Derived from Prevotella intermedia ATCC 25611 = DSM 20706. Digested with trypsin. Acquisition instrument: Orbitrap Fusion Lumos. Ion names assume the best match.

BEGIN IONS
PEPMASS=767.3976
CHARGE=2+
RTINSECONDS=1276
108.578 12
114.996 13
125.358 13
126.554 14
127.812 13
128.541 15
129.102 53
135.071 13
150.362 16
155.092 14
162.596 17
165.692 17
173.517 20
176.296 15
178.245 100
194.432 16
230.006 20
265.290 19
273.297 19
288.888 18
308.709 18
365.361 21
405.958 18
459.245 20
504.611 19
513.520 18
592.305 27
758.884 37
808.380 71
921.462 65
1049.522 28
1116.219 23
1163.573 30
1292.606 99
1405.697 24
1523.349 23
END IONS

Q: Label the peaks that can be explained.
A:
592.305,y5
808.380,y7
921.462,y8
1049.522,y9
1163.573,y10
1292.606,y11
1405.697,y12
758.884,precursor-NH3^2

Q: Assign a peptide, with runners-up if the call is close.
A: KIENQLSESTTQR - 99%

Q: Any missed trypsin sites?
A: 1, namely after K1.

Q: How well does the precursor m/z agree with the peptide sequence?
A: Taking 767.3970 as the calculated m/z, the error equals +0.8 ppm.

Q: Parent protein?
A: Siderophore-interacting protein (CTM58_06850, A0A2M8TV57), residues 65 to 77; number of other genes with the same peptide: 6.